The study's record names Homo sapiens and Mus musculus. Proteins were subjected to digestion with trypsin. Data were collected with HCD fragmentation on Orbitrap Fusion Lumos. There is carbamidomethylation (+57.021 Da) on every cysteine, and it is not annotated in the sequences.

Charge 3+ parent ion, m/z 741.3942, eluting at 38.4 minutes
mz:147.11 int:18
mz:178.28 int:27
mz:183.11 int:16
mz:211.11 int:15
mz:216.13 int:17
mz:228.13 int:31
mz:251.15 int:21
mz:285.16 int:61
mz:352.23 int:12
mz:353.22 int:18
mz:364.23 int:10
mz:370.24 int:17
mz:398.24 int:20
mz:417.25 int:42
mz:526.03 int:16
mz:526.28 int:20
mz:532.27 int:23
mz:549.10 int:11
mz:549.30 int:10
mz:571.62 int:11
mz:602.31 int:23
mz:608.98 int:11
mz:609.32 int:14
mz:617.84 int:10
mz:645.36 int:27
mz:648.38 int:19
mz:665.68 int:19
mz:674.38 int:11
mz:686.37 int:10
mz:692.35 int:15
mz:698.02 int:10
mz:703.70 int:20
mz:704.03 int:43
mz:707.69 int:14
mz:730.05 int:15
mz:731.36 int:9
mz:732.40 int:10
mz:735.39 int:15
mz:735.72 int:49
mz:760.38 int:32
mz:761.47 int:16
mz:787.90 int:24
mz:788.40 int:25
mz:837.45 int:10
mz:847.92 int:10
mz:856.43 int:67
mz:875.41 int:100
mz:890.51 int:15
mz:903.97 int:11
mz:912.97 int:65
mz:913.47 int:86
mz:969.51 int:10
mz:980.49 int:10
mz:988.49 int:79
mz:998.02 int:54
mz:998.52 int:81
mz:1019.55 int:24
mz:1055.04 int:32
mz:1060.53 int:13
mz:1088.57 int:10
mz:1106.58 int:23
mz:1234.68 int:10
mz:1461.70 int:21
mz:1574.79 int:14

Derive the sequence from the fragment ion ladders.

The uncharged mass of the precursor at m/z 741.3942 (3+) is 2221.161 Da.

y series, read from the C-terminus, beginning at water plus a proton (19.018):
y1 147.11: +128.09 = K
y? 417.25: +270.14 = possibly N + R
y? 532.27: +115.02 = D
y? 645.36: +113.09 = L/I
y? 760.38: +115.02 = D
y? 875.41: +115.03 = D
y? 988.49: +113.08 = L/I
y? 1461.70: +473.21 = a gap (residues unknown)
y? 1574.79: +113.09 = L/I
Remainder from the last y ion to MH+: 647.38 = a gap (residues unknown)

We read the b series from the N-terminus, starting from a proton (1.007):
b2 228.13: +227.12 = possibly A + R, or L/I + N, or Q + V
b3 285.16: +57.03 = G
b4 398.24: +113.08 = L/I
b6 648.38: +250.14 = possibly H + L/I
b7 761.47: +113.09 = L/I
b8 890.51: +129.04 = E
b9 1019.55: +129.04 = E
b10 1106.58: +87.03 = S
b11 1234.68: +128.10 = K

The steps fix <227.12>GL<250.14>LEESKLDDLD<270.14>K, where a mass stands for residues that they leave open. Any L could be I.

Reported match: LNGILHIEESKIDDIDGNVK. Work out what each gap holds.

Gap 227.12 -> LN (227.127)
Gap 250.14 -> LH (250.143)
Gap 270.14 -> GNV (270.133)
Calculated mass 2221.159 Da; observed 2221.161 Da.

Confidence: 99%
Identified fragments: 147.11 y1 | 211.11 b2-NH3 | 216.13 internal SK | 228.13 b2 | 251.15 internal LH | 285.16 b3 | 364.23 internal ILH | 370.24 a4 | 398.24 b4 | 417.25 y4 | 532.27 y5 | 602.31 y11²⁺ | 617.84 b11²⁺ | 645.36 y6 | 648.38 b6 | 665.68 y18³⁺ | 674.38 b12²⁺ | 703.70 y19³⁺ | 704.03 y19³⁺ M+1 | 731.36 y13²⁺ | 735.39 parent-H2O³⁺ | 735.72 parent-NH3³⁺ | 760.38 y7 | 761.47 b7 | 787.90 y14²⁺ | 788.40 y14²⁺ M+1 | 837.45 b15-NH3²⁺ | 847.92 y15-NH3²⁺ | 856.43 y15²⁺ | 875.41 y8 | 890.51 b8 | 903.97 y16-H2O²⁺ | 912.97 y16²⁺ | 913.47 y16²⁺ M+1 | 969.51 y17²⁺ | 980.49 b18-NH3²⁺ | 988.49 y9 | 998.02 y18²⁺ | 998.52 y18²⁺ M+1 | 1019.55 b9 | 1055.04 y19²⁺ | 1088.57 b10-H2O | 1106.58 b10 | 1234.68 b11 | 1461.70 y13 | 1574.79 y14